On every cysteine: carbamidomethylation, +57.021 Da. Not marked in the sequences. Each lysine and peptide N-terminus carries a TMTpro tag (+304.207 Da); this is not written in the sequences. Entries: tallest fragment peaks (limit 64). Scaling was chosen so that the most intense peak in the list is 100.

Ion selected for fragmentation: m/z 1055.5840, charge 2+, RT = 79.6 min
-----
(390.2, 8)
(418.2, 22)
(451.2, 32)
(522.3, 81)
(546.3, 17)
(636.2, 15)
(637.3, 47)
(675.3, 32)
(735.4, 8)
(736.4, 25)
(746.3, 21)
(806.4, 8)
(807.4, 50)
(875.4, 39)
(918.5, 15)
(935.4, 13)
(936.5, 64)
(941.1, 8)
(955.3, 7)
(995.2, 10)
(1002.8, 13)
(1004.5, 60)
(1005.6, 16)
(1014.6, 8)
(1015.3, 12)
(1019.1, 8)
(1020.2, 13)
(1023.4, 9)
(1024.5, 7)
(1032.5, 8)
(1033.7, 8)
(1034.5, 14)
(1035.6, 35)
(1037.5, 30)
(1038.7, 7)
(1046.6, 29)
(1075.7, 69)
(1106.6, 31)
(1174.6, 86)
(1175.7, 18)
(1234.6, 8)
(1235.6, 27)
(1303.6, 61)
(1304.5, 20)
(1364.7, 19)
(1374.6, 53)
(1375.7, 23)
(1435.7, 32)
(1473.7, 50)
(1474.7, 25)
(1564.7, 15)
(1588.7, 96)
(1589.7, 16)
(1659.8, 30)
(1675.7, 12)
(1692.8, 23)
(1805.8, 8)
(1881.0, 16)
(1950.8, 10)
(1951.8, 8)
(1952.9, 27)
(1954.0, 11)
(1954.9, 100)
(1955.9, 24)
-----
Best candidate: LQEAEEAVEAVN[Deamidated]AK
Reliability: high, 99%
Other possibilities: none in contention
Intensity explained: 76%
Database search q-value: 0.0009
From protein: Myosin-7 (MYH7, P12883)
Residues: 1397-1410
Taxon: Homo sapiens
Precursor neutral mass: 2109.153 Da
Peak annotations:
390.2  a1
418.2  b1
451.2  y1
522.3  y2
546.3  b2
637.3  y3
675.3  b3
736.4  y4
746.3  b4
807.4  y5
875.4  b5
918.5  y6-H2O
936.5  y6
1004.5  b6
1005.6  b6 iso1
1035.6  y7
1046.6  precursor-H2O++
1075.7  b7
1106.6  y8
1174.6  b8
1175.7  b8 iso1
1235.6  y9
1303.6  b9
1304.5  b9 iso1
1364.7  y10
1374.6  b10
1375.7  b10 iso1
1435.7  y11
1473.7  b11
1474.7  b11 iso1
1564.7  y12
1588.7  b12
1589.7  b12 iso1
1659.8  b13
1675.7  y13-NH3
1692.8  y13

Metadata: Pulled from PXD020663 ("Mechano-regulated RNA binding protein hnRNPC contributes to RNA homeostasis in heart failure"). The sample was prepared from Homo sapiens. The proteins were cleaved with trypsin. MS/MS on Orbitrap Fusion Lumos, fragmentation by CID. Fragment tolerance: 0.5 m/z.